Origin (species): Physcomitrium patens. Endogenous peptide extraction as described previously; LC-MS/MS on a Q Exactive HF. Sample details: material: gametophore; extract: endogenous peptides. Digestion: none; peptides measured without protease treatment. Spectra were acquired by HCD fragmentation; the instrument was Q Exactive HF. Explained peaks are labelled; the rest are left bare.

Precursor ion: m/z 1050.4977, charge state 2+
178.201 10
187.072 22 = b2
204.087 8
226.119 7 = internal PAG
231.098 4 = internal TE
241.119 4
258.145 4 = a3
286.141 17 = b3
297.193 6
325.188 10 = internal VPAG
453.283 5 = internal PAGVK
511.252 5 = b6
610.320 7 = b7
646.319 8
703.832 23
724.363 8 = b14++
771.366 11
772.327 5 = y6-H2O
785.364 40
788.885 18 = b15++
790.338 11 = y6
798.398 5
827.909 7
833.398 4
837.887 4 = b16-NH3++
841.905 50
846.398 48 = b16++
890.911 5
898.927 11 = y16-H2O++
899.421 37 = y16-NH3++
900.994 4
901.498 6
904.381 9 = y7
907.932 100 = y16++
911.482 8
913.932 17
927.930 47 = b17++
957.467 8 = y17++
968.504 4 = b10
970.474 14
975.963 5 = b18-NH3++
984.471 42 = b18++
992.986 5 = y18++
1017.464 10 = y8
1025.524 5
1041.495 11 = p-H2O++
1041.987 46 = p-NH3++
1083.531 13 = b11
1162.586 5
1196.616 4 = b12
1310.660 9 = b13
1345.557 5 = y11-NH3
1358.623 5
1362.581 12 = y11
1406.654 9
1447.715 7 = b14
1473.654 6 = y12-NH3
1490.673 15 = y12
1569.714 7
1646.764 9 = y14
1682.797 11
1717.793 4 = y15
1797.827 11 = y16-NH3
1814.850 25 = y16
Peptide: DAVPAGVKTEDINHEDYLN, probability 99%
Calculated mass: 2098.9807 Da
Precursor mass error: +0.1 ppm
Matched intensity: 70%
Backbone bonds with an ion: 17 of 18
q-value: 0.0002
From protein: Plastocyanin, chloroplastic (PETE, Q9SXW9)
Protein positions: 115-133
Residues whose order the peaks leave open: T9-E10